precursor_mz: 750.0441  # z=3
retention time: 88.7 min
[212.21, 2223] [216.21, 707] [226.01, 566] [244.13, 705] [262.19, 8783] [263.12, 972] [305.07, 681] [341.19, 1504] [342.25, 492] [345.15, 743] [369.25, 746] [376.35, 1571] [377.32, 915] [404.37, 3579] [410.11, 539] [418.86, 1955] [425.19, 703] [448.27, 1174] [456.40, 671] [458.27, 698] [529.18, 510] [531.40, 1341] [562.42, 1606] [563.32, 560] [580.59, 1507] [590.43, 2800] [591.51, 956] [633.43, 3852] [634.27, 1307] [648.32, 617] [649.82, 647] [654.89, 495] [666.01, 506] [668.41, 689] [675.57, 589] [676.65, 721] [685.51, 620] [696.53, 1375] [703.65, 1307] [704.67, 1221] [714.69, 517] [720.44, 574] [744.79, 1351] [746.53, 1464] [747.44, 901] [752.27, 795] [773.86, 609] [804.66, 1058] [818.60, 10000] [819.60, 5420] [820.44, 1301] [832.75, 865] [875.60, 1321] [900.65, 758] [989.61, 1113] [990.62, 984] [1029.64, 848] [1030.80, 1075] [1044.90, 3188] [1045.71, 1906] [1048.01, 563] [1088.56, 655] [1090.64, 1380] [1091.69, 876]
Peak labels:
m/z 262.19: y_2 +SR
m/z 377.32: y_3 +N[+0.9840]
m/z 448.27: y_4 +A
m/z 562.42: y_5 +N
m/z 633.43: y_6 +A
m/z 746.53: y_7 +I
m/z 875.60: y_8 +E
m/z 989.61: y_9 +N
m/z 1090.64: y_10 +T
m/z 404.37: b_1 +[+304.2071]-V
m/z 590.43: b_2 +W
m/z 703.65: b_3 +L
m/z 818.60: b_4 +D
m/z 1029.64: b_6 +PN
m/z 685.51: b_3-H2O
m/z 376.35: a_1
m/z 675.57: a_3
m/z 563.32: y_5 13C
m/z 591.51: b_2 13C
m/z 634.27: y_6 13C
m/z 747.44: y_7 13C
m/z 819.60: b_4 13C
m/z 1091.69: y_10 13C
Putative IDs: {"[+304.2071]-VWLDPNETNEIANAN[+0.9840]SR": 0.90}
Modified residues: a TMTpro tag on the N-terminus and deamidation on N15
Chemical formula: C90[13C]7H151N25[15N]2O34
Calculated monoisotopic mass: 2247.1092 Da
Intensity explained: 57%
Cleavages seen: 14 of 16
Protein: Large ribosomal subunit protein eL19 (RPL19, P84098)
Location: 22-38
Order taken from the database: P5-N6, S16-R17

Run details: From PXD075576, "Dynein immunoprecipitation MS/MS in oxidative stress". The sample derives from Homo sapiens. The peptides come from proteins digested with trypsin. Mass spectrometer Orbitrap Eclipse, fragmentation HCD. Expect fragment mass errors of up to 0.5 m/z.